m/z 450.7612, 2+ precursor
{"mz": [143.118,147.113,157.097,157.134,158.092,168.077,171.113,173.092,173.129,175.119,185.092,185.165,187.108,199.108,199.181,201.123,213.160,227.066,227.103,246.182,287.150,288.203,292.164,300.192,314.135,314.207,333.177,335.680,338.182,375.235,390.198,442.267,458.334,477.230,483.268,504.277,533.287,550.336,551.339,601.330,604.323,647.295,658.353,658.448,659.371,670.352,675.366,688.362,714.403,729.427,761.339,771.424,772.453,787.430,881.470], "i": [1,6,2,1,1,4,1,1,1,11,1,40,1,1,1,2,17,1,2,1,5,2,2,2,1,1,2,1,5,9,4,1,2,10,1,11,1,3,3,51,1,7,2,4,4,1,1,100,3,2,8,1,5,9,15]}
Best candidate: LVSPESIR
Probability correct: 99%
Chemical formula: C39H69N11O13
Monoisotopic mass: 899.5076 Da
Bond coverage: 7 of 7
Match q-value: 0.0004
Species: Mus musculus
Ion assignments: 688.36 (y6); 601.33 (y5); 185.17 (a2); 213.16 (b2); 504.28 (y4); 175.12 (y1); 787.43 (y7); 375.24 (y3); 292.16 (y5-H2O++); 227.10 (internal-PE); 201.12 (internal-SI); 288.20 (y2); 157.10 (internal-SP-CO); 300.19 (b3); 335.68 (y6-H2O++); 199.11 (internal-PE-CO); 158.09 (y1-NH3); 173.13 (internal-SI-CO); 314.14 (internal-SPE); 187.11 (internal-VS); 185.09 (internal-SP); 670.35 (y6-H2O)

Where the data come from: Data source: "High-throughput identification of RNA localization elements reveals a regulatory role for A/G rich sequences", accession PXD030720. The sample was sourced from Mus musculus. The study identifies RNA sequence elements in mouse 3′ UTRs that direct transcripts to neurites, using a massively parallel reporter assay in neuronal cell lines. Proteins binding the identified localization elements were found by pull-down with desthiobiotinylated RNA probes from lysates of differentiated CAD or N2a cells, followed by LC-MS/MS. Sample details: material: RNA pull-down eluate from differentiated neuronal cell lysate; extract: desthiobiotinylated RNA affinity purification. The digestion used trypsin. Data were collected on Q Exactive HF. Note that fragments of known charge are reported as if singly charged.